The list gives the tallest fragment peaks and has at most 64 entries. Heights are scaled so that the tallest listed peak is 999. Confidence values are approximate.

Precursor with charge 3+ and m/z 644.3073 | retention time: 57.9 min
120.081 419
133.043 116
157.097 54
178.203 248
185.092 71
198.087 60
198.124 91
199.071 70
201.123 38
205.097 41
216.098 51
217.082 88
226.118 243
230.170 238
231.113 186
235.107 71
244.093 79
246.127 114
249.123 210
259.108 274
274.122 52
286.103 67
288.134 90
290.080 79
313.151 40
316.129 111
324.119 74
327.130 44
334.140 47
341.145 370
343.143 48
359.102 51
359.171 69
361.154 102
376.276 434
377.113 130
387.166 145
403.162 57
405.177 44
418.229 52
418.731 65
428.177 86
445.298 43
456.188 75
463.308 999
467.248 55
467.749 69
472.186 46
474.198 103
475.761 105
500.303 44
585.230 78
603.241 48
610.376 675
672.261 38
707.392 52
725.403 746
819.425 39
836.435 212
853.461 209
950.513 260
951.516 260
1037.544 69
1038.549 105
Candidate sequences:
* EFGASEC(+57.02)ISPQDFSK(+229.16) (prob. 99%)
PTMs: carbamidomethylation on C7 and a TMT 6/10/11-plex tag on K15; Chemical formula: C81[13C]4H128N19[15N]O29S; Precursor mass error: +1.0 ppm; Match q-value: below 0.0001
Annotated peaks:
120.081 419 immonium F
133.043 116 immonium C(cam)
157.097 54 internal SP-CO
178.203 248 none
185.092 71 internal SP
198.087 60 internal GAS-H2O
198.124 91 internal PQ-CO
199.071 70 internal SE-H2O
201.123 38 internal IS
205.097 41 internal FG
216.098 51 internal GAS
217.082 88 internal SE
226.118 243 internal PQ
230.170 238 whole tag
231.113 186 none
235.107 71 internal FS
244.093 79 internal QD
246.127 114 internal C(+57.02)I-CO
249.123 210 a2
259.108 274 b2-H2O
274.122 52 internal C(+57.02)I
286.103 67 none
288.134 90 none
290.080 79 internal EC(+57.02)
313.151 40 internal SPQ
316.129 111 b3-H2O
324.119 74 none
327.130 44 none
334.140 47 b3
341.145 370 internal PQD
343.143 48 internal C(+57.02)IS-H2O
359.102 51 internal SEC(+57.02)-H2O
359.171 69 none
361.154 102 internal C(+57.02)IS
376.276 434 y1
377.113 130 internal SEC(+57.02)
387.166 145 b4-H2O
403.162 57 internal EC(+57.02)I
405.177 44 b4
418.229 52 y5-H2O++
418.731 65 none
428.177 86 internal SPQD
445.298 43 y2-H2O
456.188 75 none
463.308 999 y2
467.248 55 y6-NH3++
467.749 69 none
472.186 46 none
474.198 103 b5-H2O
475.761 105 y6++
500.303 44 none
585.230 78 none
603.241 48 b6-H2O
610.376 675 y3
672.261 38 none
707.392 52 y4-H2O
725.403 746 y4
819.425 39 none
836.435 212 y5-NH3
853.461 209 y5
950.513 260 y6
951.516 260 y6 iso1
1037.544 69 y7
1038.549 105 none

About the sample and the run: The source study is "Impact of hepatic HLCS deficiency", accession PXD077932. organism=Mus musculus. Sample conditions: run type: fraction series; material: liver; genotype: Hlcs floxed; time: 24 h fasted; tmt mix: eGFP-injected control and iCre-injected Hlcs liver knockout; fraction: 23. Peptides were produced with trypsin as the protease. The spectra come from Orbitrap Fusion Lumos, and fragmentation was by HCD.